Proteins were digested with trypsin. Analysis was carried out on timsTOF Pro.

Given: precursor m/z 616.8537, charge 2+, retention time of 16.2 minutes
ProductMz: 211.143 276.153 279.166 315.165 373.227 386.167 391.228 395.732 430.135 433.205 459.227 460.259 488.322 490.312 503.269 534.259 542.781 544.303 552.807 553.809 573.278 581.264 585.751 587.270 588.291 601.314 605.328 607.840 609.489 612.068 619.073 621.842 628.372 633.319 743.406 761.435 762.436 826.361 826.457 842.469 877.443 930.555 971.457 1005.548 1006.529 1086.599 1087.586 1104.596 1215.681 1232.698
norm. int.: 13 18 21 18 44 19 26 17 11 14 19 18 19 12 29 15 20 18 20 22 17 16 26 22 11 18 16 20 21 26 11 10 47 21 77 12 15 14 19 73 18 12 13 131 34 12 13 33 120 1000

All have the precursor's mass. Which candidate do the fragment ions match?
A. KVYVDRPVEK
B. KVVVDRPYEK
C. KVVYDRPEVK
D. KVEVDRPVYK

A

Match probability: 0.99
Marked peaks:
ion	m/z
b(2)-NH3	211.143
y(2)	276.153
b(3)-H2O	373.227
b(3)	391.228
b(4)	490.312
y(8)²⁺	503.269
y(9)-NH3²⁺	544.303
y(9)²⁺	552.807
b(5)-NH3	588.291
b(5)	605.328
precursor-H2O²⁺	607.840
y(5)	628.372
y(6)	743.406
b(6)	761.435
y(7)	842.469
y(8)	1005.548
b(9)	1086.599
y(9)-NH3	1087.586
y(9)	1104.596
precursor	1232.698